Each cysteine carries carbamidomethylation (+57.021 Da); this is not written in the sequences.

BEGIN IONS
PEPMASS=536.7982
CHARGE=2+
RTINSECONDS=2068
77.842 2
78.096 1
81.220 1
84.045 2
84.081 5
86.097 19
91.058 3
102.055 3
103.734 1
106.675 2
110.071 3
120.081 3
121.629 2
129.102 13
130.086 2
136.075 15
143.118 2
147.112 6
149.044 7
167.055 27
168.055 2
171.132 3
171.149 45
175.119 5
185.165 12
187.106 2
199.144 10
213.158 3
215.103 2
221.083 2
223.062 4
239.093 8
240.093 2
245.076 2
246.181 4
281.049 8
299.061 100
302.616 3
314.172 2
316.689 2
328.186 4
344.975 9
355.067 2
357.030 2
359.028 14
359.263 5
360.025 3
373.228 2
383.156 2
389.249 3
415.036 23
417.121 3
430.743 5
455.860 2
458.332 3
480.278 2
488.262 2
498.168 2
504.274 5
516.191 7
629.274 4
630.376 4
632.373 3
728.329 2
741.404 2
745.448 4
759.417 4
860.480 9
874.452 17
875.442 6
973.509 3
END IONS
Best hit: VVDEGDVLVK, probability 99%
Molecular formula: C47H81N11O17
Precursor error: +0.6 ppm
Bond coverage: 8 of 9
Source protein: Alcohol dehydrogenase-like N-terminal domain-containing protein (ASPBRDRAFT_45633, A0A1L9UCB3)
Observed mass: 1071.582 Da
Order not shown by the fragments: G5-D6
Assignments: 84.045: E-18 immonium, 84.081: K-17 immonium, 86.097: L/I immonium, 102.055: E immonium, 129.102: y1-18, 130.086: y1-17, 147.112: y1, 171.149: a2, 199.144: b2, 246.181: y2, 314.172: b3, 328.186: int(DVL), 359.263: y3, 417.121: int(DEGD), 458.332: y4, 630.376: y6, 741.404: y7-18, 759.417: y7, 874.452: y8, 973.509: y9

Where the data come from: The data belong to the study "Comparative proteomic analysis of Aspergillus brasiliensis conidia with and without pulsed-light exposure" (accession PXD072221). The analysed material came from Aspergillus brasiliensis CBS 101740. Experimental condition: strain: CBS 101740; material: conidia; treatment: pulsed light; dose: 1.24 J/cm2. The digesting enzyme was trypsin. Instrument | Q Exactive HF.